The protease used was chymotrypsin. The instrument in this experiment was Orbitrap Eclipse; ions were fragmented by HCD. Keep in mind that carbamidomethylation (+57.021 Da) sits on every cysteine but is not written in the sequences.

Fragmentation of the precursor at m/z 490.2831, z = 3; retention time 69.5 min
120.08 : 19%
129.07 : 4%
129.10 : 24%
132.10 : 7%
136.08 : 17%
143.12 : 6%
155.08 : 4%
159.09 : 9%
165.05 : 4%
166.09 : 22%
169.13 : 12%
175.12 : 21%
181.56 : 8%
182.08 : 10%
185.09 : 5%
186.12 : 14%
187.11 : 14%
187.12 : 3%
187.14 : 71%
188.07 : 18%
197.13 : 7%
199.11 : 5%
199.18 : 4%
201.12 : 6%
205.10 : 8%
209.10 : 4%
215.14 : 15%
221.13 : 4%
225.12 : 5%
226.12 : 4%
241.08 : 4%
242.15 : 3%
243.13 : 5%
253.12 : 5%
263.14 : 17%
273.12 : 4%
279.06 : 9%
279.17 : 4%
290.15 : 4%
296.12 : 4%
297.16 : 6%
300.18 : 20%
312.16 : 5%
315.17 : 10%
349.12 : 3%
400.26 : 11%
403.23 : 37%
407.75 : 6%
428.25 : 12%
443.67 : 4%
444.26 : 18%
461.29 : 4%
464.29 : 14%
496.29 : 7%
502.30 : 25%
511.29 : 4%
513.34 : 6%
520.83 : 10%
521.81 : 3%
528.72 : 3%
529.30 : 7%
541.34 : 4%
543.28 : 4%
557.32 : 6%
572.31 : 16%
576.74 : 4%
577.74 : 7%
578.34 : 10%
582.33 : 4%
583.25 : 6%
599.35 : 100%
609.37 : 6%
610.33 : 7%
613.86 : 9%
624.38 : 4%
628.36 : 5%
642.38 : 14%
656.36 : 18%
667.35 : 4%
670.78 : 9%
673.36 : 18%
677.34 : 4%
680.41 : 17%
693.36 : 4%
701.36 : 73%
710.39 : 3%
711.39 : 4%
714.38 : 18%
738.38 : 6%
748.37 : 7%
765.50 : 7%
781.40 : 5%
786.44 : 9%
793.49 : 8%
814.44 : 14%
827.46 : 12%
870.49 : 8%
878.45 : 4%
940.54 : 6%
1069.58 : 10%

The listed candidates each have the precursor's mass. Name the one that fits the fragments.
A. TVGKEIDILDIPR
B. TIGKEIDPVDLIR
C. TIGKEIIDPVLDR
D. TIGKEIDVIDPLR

The answer is C, TIGKEIIDPVLDR.

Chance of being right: 99%
Annotation: y1 175.12 | a2 187.14 | b2-H2O 197.13 | b2 215.14 | y2-NH3 273.12 | y2 290.15 | int. GKE-H2O 297.16 | y5^2 300.18 | int. DPV 312.16 | int. GKE 315.17 | b4 400.26 | y3 403.23 | int. IGKE 428.25 | y4 502.30 | b5-H2O 511.29 | b5 529.30 | y5-NH3 582.33 | y5 599.35 | b6-H2O 624.38 | b6 642.38 | y6 714.38 | y7 827.46 | b8 870.49 | y8 940.54 | y9 1069.58